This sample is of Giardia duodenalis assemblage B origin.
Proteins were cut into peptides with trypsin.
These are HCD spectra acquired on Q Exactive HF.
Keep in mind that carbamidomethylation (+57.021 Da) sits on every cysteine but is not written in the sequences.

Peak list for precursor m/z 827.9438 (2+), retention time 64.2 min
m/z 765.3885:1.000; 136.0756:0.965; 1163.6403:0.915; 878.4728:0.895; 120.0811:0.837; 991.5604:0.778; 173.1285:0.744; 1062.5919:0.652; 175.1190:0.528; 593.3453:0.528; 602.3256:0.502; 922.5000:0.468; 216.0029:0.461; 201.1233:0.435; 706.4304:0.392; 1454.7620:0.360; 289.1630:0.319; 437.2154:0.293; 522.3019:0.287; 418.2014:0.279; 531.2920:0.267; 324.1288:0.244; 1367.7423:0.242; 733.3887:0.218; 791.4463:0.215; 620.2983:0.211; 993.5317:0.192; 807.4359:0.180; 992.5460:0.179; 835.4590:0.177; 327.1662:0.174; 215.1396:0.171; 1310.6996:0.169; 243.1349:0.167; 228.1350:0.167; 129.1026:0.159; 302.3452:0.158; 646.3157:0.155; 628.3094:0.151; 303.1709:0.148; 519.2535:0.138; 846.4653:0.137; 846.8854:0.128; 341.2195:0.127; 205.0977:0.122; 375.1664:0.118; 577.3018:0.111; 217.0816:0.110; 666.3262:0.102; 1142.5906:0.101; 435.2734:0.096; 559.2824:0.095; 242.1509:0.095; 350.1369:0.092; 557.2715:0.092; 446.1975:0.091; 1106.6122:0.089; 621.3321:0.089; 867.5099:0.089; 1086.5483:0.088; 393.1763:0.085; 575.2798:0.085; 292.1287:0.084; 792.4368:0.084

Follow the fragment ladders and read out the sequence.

For the precursor at m/z 827.9438 in charge state 2+, the neutral mass is 1653.873 Da.

Take water plus a proton (19.018) as the start and read the y series from the C-terminus:
y1 175.1190: +156.1012 = R
y2 289.1630: +114.0440 = N
y3 418.2014: +129.0384 = E
y4 531.2920: +113.0906 = L/I
y5 602.3256: +71.0336 = A
y6 765.3885: +163.0629 = Y
y7 878.4728: +113.0843 = L/I
y8 991.5604: +113.0876 = L/I
y9 1062.5919: +71.0315 = A
y10 1163.6403: +101.0484 = T
y11 1310.6996: +147.0593 = F
y13 1454.7620: +144.0624 = a gap consistent with G + S
From the end of the y ladder to the whole peptide (MH+): 200.12 = a gap consistent with L/I + S, or T + V

These steps get as far as (200.12 Da)(144.0624 Da)FTALLYALENR, leaving the gaps open. Each L may be isoleucine.

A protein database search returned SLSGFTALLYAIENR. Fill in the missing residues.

The gap of 200.12 is SL, calculated 200.116.
The gap of 144.0624 is SG, calculated 144.053.
The whole peptide comes to 1653.873 Da, against 1653.873 measured.

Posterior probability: 0.99
Ions assigned: y1 +R (175.1190), y2 +N (289.1630), y3 +E (418.2014), y4 +I (531.2920), y5 +A (602.3256), y6 +Y (765.3885), y7 +L (878.4728), y8 +L (991.5604), y9 +A (1062.5919), y10 +T (1163.6403), y11 +F (1310.6996), y12 +G (1367.7423), y13 +S (1454.7620), b2 +SL (201.1233), b4-H2O (327.1662), b6-H2O (575.2798), b7-H2O (646.3157), a2 (173.1285), int. GF (205.0977), int. IE-CO (215.1396), int. IE (243.1349), int. SGF (292.1287), int. SGFT (393.1763), immonium F (120.0811), immonium Y (136.0756)